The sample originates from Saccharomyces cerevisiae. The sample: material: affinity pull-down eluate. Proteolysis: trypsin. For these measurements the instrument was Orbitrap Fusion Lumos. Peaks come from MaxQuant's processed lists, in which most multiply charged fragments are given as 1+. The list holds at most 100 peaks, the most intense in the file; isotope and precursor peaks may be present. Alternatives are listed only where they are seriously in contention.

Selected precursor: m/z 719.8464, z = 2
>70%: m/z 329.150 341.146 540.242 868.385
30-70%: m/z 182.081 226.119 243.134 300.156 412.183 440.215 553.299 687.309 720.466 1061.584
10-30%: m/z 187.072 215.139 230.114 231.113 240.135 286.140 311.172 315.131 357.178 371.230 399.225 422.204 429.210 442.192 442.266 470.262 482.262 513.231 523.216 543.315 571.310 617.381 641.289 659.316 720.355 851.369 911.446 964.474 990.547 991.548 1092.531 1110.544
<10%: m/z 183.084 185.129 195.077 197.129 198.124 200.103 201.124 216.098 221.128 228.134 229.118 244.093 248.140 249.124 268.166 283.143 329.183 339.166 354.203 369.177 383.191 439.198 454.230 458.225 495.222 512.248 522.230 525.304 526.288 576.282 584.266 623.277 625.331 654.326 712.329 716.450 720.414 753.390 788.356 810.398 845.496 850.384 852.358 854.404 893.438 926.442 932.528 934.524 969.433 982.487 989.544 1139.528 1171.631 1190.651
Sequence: IEGVATPQDAQFY
Posterior probability: 99%
Next best: n/a
Modifications: none | Theoretical neutral mass: 1437.6776 Da | Cleavages seen: 9 of 12 | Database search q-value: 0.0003 | Protein match: Large ribosomal subunit protein eL33A (RPL33A, P05744) | Neutral mass: 1437.678 Da | Specificity: one end was not made by the enzyme | Stretches of unproven order: I1-E2, P7-D9
Fragment ions:
182.081 → y1
183.084 → y1 M+1
215.139 → a2
228.134 → internal GVA
243.134 → b2
286.140 → internal EGV
300.156 → b3
315.131 → internal QDA
329.150 → y2
329.183 → internal GVAT
341.146 → internal PQD
357.178 → internal EGVA
371.230 → a4
399.225 → b4
412.183 → internal PQDA
439.198 → y3-H2O
442.192 → internal TPQD
442.266 → a5
470.262 → b5
540.242 → internal PQDAQ
543.315 → a6
553.299 → b6-H2O
571.310 → b6
687.309 → internal PQDAQF
868.385 → y7
893.438 → b9-H2O
911.446 → b9
964.474 → b10-H2O
969.433 → y8
982.487 → b10
1092.531 → b11-H2O
1110.544 → b11
1139.528 → y10